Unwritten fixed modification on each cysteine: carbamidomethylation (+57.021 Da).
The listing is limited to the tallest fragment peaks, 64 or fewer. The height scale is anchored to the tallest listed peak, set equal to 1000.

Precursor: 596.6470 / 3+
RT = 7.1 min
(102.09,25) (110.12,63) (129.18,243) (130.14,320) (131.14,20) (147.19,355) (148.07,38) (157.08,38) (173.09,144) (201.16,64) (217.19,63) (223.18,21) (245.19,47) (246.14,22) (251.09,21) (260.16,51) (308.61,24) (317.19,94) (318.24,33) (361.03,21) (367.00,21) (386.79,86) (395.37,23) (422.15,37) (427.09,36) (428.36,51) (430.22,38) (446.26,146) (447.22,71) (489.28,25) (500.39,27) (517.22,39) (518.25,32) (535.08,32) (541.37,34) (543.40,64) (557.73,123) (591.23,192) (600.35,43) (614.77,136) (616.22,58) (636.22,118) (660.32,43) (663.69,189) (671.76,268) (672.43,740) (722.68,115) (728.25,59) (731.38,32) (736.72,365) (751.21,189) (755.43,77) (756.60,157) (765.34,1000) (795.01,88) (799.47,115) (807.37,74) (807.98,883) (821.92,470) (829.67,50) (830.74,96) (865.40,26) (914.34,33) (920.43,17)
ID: RSCLVRPLMNDEGLK, probability 99%
Precursor error: +0.5 ppm | Bond coverage: 9 of 14 | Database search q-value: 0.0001 | Neutral mass: 1786.919 Da | Order not shown by the fragments: R1-L4, P7-M9
Ions assigned: 129.18 (a1 or y1-H2O), 147.19 (y1), 260.16 (y2), 317.19 (y3), 386.79 (b6^2+), 446.26 (y4), 517.22 (b4), 557.73 (b9^2+), 614.77 (b10^2+), 616.22 (b5), 636.22 (y11^2+), 671.76 (b11^2+), 736.72 (b12^2+), 755.43 (b6-NH3), 765.34 (b13^2+)

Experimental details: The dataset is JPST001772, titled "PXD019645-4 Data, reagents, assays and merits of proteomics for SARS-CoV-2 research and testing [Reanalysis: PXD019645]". The protease used was trypsin. The spectra were recorded on Orbitrap Fusion Lumos. The fragment scans are low resolution (about ±0.5 m/z).